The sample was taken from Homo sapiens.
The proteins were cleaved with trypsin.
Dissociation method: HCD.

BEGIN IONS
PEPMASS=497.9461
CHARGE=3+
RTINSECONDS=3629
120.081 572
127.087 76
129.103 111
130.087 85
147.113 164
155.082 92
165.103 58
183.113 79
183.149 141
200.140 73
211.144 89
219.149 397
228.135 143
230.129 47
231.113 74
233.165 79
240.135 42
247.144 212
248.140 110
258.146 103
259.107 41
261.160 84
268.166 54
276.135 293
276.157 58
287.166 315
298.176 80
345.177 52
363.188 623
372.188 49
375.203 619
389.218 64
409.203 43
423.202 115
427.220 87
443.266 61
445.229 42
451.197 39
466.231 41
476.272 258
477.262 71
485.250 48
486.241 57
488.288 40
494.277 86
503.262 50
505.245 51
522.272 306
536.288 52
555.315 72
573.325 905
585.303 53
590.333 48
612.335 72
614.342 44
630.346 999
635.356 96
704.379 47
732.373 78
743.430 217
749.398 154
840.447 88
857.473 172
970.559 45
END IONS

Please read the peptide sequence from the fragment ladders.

The precursor at m/z 497.9461 with charge 3+ has a neutral mass of 1490.816 Da.

y series, read from the C-terminus, starting from water plus a proton (19.018):
y1 147.113: +128.095 = K
y2 276.157: +129.044 = E
y3 363.188: +87.031 = S
y4 476.272: +113.084 = L/I
y5 573.325: +97.053 = P
y6 630.346: +57.021 = G
y7 743.430: +113.084 = L/I
y8 857.473: +114.043 = N
y9 970.559: +113.086 = L/I
Difference between MH+ and the last y ion: 521.26 = a stretch that the mass alone does not identify

Here is the b series, read from the N-terminus and starting from a proton (1.007):
b2 247.144: +246.137 = possibly F + V (order not shown)
b3 375.203: +128.059 = Q
b4 522.272: +147.069 = F
b5 635.356: +113.084 = L/I
b6 749.398: +114.042 = N

So far the sequence reads [246.137 Da]QFLNLGPLSEK, with masses in place of the unread parts. L is written for L/I.

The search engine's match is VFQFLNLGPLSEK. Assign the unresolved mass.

Gap 246.137 -> VF (246.137)
Calculated mass 1490.813 Da; observed 1490.816 Da.

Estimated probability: 99%
Assigned peaks:
120.081 → imm. F
127.087 → internal GP-CO
129.103 → y1-H2O
130.087 → y1-NH3
147.113 → y1
155.082 → internal GP
183.149 → internal PL-CO
200.140 → internal LN-CO
211.144 → internal PL
219.149 → a2
228.135 → internal LN
230.129 → y4-NH3 2+
233.165 → internal FL-CO
247.144 → b2
248.140 → internal FQ-CO
258.146 → y2-H2O
261.160 → internal FL
268.166 → internal LGP
276.135 → internal FQ
276.157 → y2
287.166 → y5 2+
298.176 → internal PLS
345.177 → y3-H2O
363.188 → y3
375.203 → b3
389.218 → internal QFL
423.202 → internal FQF
427.220 → internal PLSE
476.272 → y4
488.288 → internal FLNL
494.277 → a4
503.262 → internal QFLN
505.245 → b4-NH3
522.272 → b4
536.288 → internal FQFL
555.315 → y5-H2O
573.325 → y5
612.335 → y6-H2O
614.342 → y11-H2O 2+
630.346 → y6
635.356 → b5
732.373 → b6-NH3
743.430 → y7
749.398 → b6
840.447 → y8-NH3
857.473 → y8
970.559 → y9